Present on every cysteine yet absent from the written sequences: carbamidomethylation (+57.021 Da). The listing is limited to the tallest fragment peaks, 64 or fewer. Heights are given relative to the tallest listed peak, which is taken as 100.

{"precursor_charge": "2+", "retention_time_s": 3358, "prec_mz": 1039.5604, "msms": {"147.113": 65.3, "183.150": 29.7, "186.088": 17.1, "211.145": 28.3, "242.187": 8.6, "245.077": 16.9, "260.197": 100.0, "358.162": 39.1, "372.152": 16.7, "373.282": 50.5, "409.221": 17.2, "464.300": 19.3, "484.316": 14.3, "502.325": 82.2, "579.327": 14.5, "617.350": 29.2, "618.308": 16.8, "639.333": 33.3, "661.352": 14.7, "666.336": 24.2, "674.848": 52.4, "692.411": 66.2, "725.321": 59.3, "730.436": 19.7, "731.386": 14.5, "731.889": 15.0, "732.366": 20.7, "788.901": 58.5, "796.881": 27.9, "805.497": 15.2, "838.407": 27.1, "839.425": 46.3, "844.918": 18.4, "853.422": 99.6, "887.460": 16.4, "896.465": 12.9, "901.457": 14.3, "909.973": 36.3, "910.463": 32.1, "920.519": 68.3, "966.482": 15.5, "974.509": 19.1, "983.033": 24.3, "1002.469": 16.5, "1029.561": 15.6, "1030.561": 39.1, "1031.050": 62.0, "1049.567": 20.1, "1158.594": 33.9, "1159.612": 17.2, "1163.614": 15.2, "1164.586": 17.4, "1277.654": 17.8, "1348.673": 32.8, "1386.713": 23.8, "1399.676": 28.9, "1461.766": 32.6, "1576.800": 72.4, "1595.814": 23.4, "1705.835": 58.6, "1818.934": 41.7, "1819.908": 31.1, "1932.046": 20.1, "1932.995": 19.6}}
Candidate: LPPRLDIDENNALDELLK (very strong)
Mods: none
Matched intensity: 76%
Backbone bonds with an ion: 15 of 17
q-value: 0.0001
Taxon: Myxococcus xanthus
Stretches of unproven order: P3-R4, L5-D6
Fragment ions: y1 (147.113), y2 (260.197), y3 (373.282), y4 (502.325), y5 (617.350), y6 (730.436), y9 (1029.561), y10 (1158.594), y12 (1386.713), y17^2 (983.033), b2 (211.145), b4 (464.300), b6 (692.411), b7 (805.497), b8 (920.519), b9 (1049.567), b10 (1163.614), b11 (1277.654), b11^2 (639.333), b12 (1348.673), b12^2 (674.848), b13 (1461.766), b13^2 (731.386), b14 (1576.800), b14^2 (788.901), b15 (1705.835), b15^2 (853.422), b16 (1818.934), b16^2 (909.973), y2-H2O (242.187), y4-H2O (484.316), y17-NH3^2 (974.509), b12-NH3^2 (666.336), b15-NH3^2 (844.918), b16-NH3^2 (901.457), a2 (183.150), precursor-H2O^2 (1030.561), precursor-NH3^2 (1031.050), internal NA (186.088), internal DE (245.077), internal IDE (358.162), internal PPRLD (579.327), b13^2+i (731.889)

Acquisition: The sample comes from Myxococcus xanthus DK 1622. Experimental condition: strain: DK1622 derivative. The protein sample was treated with trypsin for digestion. Instrument | Q Exactive.